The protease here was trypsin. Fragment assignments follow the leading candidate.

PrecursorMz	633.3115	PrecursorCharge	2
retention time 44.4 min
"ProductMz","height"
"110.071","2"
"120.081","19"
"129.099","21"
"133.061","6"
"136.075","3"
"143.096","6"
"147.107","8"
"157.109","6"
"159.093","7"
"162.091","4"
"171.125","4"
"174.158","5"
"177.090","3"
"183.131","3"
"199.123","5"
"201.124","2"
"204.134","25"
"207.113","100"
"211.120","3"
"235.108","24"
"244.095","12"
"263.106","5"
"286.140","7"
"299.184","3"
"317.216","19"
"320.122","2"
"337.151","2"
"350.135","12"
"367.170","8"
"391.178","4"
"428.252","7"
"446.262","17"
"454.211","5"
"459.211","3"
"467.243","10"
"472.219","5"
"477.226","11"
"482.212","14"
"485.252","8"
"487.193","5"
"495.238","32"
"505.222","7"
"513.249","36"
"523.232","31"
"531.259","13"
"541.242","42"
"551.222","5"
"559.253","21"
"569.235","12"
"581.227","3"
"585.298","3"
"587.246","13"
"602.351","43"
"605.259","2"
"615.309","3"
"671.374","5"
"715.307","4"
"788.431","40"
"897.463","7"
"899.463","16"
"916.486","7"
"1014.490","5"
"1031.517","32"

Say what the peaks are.
204.13 [y2 +GK], 317.22 [y3 +L], 446.26 [y4 +E], 602.35 [y6 +GV], 788.43 [y7 +W], 916.49 [y8 +Q], 1031.52 [y9 +D], 235.11 [b2 +SF], 350.14 [b3 +D], 428.25 [y4-H2O], 899.46 [y8-NH3], 1014.49 [y9-NH3], 207.11 [a2], 286.14 [int GVE], 472.22 [int WGVE], 487.19 [int DQWG], 120.08 [imm. F], 159.09 [imm. W]

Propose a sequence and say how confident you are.
SFDQWGVELGK - 0.99

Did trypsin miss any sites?
None present.

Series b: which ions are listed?
b2 and b3.

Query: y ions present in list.
y2, y3, y4, y6, y7, y8 and y9.